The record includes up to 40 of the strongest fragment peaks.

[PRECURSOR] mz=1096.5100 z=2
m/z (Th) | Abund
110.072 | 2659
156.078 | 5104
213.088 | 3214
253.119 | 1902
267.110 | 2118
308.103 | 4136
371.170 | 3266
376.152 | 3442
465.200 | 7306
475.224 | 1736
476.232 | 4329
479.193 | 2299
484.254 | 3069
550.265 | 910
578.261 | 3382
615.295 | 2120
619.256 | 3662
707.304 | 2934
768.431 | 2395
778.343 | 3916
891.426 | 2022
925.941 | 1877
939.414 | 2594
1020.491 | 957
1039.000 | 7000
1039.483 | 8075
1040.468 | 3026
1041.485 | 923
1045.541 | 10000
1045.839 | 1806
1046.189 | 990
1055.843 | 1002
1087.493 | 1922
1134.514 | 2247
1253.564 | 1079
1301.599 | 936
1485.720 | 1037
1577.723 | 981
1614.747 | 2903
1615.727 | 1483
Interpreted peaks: 156.078 -> y1; 371.170 -> y3; 484.254 -> y4; 615.295 -> y5; 1301.599 -> y11; 1485.720 -> y13; 1614.747 -> y14; 925.941 -> y16^2; 1039.000 -> y18^2; 213.088 -> b2; 479.193 -> b4; 578.261 -> b5; 707.304 -> b6; 778.343 -> b7; 891.426 -> b8; 1134.514 -> b10; 1577.723 -> b14; 267.110 -> y2-NH3; 1041.485 -> y9-NH3; 550.265 -> a5; 1087.493 -> prec-H2O^2; 110.072 -> Imm-H
Peptide matches:
#1 DPEHVEALQDQSQ(+0.98)VMLSQH [moderate, 70%]
#2 DPEHVEALQDQ(+0.98)SQVMLSQH [very weak, 20%]
Localization is not certain.
Protein: Photoreceptor-specific nuclear receptor (NR2E3, Q9Y5X4)

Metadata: Organism(s): Homo sapiens. Ion dissociation was performed by HCD.